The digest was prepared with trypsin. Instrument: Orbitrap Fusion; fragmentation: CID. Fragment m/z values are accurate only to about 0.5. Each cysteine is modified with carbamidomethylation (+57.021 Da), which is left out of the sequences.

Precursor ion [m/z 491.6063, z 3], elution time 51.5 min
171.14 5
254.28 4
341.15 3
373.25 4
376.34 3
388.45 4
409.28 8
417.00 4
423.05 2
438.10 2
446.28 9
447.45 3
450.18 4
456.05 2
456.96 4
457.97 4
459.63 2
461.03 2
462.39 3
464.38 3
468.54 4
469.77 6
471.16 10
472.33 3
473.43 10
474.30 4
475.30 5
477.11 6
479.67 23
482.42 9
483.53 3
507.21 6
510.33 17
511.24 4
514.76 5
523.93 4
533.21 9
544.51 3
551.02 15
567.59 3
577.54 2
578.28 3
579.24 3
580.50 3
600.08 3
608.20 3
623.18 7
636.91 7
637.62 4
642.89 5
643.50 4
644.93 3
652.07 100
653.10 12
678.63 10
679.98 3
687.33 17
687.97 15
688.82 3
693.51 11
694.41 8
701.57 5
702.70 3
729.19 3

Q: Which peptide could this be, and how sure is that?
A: VASDVHGLALTFSR [confident]

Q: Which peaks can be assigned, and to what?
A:
* 171.14 = b2
* 373.25 = b4
* 409.28 = y3
* 473.43 = b10-H2O++
* 482.42 = b10++
* 510.33 = y4
* 511.24 = y4 isotope
* 533.21 = b11++
* 551.02 = y10++
* 652.07 = y12++
* 678.63 = y13-H2O++
* 687.33 = y13++

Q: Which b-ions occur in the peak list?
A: b2, b4, b10 and b11.

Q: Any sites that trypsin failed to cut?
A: Zero.